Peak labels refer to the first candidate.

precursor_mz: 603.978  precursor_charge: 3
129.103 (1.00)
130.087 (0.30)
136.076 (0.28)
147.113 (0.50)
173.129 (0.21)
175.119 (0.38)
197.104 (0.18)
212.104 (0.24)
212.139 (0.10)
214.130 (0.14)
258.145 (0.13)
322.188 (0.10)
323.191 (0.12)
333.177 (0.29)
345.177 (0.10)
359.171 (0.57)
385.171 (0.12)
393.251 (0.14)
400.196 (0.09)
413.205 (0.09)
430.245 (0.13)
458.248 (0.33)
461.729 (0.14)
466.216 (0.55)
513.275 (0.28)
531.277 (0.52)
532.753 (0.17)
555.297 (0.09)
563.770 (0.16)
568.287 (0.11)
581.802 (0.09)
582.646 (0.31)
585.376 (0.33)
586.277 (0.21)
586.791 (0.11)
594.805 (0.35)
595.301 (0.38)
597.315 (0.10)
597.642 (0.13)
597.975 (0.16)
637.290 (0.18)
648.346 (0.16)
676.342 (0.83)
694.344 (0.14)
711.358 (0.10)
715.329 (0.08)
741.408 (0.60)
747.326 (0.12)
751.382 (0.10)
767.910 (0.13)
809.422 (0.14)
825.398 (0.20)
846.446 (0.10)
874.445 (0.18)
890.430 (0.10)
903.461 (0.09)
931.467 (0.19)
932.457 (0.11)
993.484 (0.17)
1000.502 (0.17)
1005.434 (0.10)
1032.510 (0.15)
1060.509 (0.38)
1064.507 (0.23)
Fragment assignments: 175.119 -> y_1 | 212.139 -> b_2-CH4SO | 532.753 -> y_10^2 | 582.646 -> parent-CH4SO^3 | 597.975 -> parent-H2O^3 | 711.358 -> y_14^2 | 751.382 -> y_7 | 767.910 -> y_15^2 | 903.461 -> y_9-CH4SO | 1000.502 -> y_10-CH4SO | 1064.507 -> y_10
Interpretation: KM(+15.99)LGATKPSESAM(+15.99)GTIR
Estimated confidence: highly likely, 90%
Close rivals: none close
Mods: oxidation on M2 and oxidation on M13
Monoisotopic mass: 1808.9125 Da
Share of listed intensity explained: 13%
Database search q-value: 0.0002
Order taken from the database: K1-M2, G4-K7, P8-E10, S11-I16

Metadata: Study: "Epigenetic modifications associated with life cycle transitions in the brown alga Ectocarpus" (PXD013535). Material from Ectocarpus siliculosus was analysed. The sample: strain: Ec32; material: histones from isolated nuclei; extract: acid-extracted histones, SDS-PAGE gel band, protease digest. Cleaved with trypsin. The measurements used Q Exactive HF-X as the mass spectrometer and HCD for fragmentation.